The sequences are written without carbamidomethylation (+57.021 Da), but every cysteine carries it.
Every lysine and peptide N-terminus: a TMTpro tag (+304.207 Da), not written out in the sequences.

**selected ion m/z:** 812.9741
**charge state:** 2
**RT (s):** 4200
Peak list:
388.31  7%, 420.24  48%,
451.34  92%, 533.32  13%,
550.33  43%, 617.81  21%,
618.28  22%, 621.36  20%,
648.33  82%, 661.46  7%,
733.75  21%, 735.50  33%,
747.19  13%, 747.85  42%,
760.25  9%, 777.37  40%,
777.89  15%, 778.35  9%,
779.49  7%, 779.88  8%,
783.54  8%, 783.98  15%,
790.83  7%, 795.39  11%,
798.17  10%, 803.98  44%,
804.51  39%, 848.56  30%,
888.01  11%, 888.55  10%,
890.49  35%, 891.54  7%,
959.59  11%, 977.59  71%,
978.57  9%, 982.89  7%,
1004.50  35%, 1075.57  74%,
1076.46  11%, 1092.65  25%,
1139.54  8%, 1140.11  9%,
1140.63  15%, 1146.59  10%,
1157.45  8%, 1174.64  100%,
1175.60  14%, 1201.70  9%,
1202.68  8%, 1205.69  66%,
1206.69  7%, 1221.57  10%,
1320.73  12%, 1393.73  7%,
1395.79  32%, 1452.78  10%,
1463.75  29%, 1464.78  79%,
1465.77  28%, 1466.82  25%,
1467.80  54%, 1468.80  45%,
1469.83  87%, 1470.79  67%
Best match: DLDELNAVK, probability 0.99
PTMs: only the fixed ones
Formula: C59[13C]14H123N13[15N]4O23
Calculated mass: 1623.9329 Da
Error: +0.5 ppm
Matched intensity: 52%
Bonds covered: 8 of 8
Precursor neutral mass: 1623.934 Da
Stretches of unproven order: none
Annotation:
y1	451.34
y2	550.33
y3	621.36
y4	735.50
y5	848.56
y6	977.59
y7	1092.65
y8	1205.69
b1	420.24
b2	533.32
b3	648.33
b4	777.37
b5	890.49
b6	1004.50
b7	1075.57
b8	1174.64
y6-H2O	959.59
a8	1146.59
parent-H2O²⁺	803.98
b5 13C	891.54
y6 13C	978.57
b7 13C	1076.46
b8 13C	1175.60
y8 13C	1206.69

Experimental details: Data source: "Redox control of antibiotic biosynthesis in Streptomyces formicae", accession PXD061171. The sample is from Streptomyces formicae. Sample conditions: material: whole-cell biomass; medium: SFM agar; time: 5 days growth. The proteins were cleaved with trypsin. Instrument: Orbitrap Eclipse; fragmentation: CID. The fragment scans are low resolution (about ±0.5 m/z).